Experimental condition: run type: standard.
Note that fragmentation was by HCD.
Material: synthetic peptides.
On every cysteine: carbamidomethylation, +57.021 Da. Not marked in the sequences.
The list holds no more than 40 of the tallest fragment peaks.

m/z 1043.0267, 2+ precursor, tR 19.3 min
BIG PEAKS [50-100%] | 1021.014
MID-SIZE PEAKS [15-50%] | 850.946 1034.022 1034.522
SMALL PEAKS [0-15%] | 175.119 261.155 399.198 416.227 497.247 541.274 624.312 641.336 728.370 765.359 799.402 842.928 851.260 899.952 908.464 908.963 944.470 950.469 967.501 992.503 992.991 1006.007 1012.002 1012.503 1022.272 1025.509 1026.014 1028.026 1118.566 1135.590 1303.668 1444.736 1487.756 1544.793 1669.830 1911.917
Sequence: TPADRGPSPAPAPAASPQPGSR, 99%
Mods: none
Elemental formula: C88H141N29O30
Calculated monoisotopic mass: 2084.0399 Da
Mass error: -0.5 ppm
Explained intensity: 52%
Bonds covered: 13 of 21
Neutral mass: 2084.039 Da
Stretches of unproven order: P2-A3, P7-S8, P9-A10, P11-A12, P13-A14, P17-Q18, P19-S21
What each peak is: 175.12 = y1+ | 399.20 = y4-NH3+ | 416.23 = y4+ | 497.25 = int PADRG | 541.27 = b5+ | 624.31 = y6-NH3+ | 641.34 = y6+ | 728.37 = y7+ | 765.36 = b8-NH3+ | 799.40 = y8+ | 850.95 = y18++ | 899.95 = y19-NH3++ | 908.46 = y19++ | 908.96 = y19++ isotope | 950.47 = b10+ | 967.50 = y10+ | 992.50 = y21++ | 1034.02 = prec-H2O++ | 1034.52 = prec-NH3++ | 1118.57 = b12+ | 1135.59 = y12+ | 1303.67 = y14+ | 1444.74 = b16+ | 1487.76 = y16+ | 1544.79 = y17+ | 1669.83 = b18+